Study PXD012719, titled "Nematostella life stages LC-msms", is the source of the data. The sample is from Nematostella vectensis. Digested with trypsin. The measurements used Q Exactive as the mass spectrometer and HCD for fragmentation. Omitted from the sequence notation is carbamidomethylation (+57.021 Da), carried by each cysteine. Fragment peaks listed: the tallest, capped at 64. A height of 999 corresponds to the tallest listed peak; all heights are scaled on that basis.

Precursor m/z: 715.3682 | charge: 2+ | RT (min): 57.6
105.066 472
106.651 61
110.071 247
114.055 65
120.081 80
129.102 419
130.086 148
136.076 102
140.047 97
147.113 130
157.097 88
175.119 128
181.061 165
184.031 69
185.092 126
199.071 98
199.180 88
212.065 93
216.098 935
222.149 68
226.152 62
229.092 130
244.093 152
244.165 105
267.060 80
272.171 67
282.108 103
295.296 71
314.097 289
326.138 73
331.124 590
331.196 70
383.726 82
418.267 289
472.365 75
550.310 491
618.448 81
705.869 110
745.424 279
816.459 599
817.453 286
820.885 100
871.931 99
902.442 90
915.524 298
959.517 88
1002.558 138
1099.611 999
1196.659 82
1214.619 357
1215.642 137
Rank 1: SQDPSVANNVSALK, 0.99
Monoisotopic mass: 1428.7209 Da
Precursor error: +0.7 ppm
Cleavages seen: 8 of 13
From protein: Tetratricopeptide repeat protein 27 (NEMVEDRAFT_v1g180393, A7RP58)
Location: 509-522
Species: Nematostella vectensis
Observed mass: 1428.722 Da
Peak assignments: 147.113 (y1); 418.267 (y4); 745.424 (y7); 816.459 (y8); 915.524 (y9); 1002.558 (y10); 1099.611 (y11); 550.310 (y11^2+); 216.098 (b2); 331.124 (b3); 129.102 (y1-H2O); 130.086 (y1-NH3); 199.071 (b2-NH3); 314.097 (b3-NH3); 157.097 (internal PS-CO); 185.092 (internal PS); 229.092 (internal NN); 244.093 (internal QD)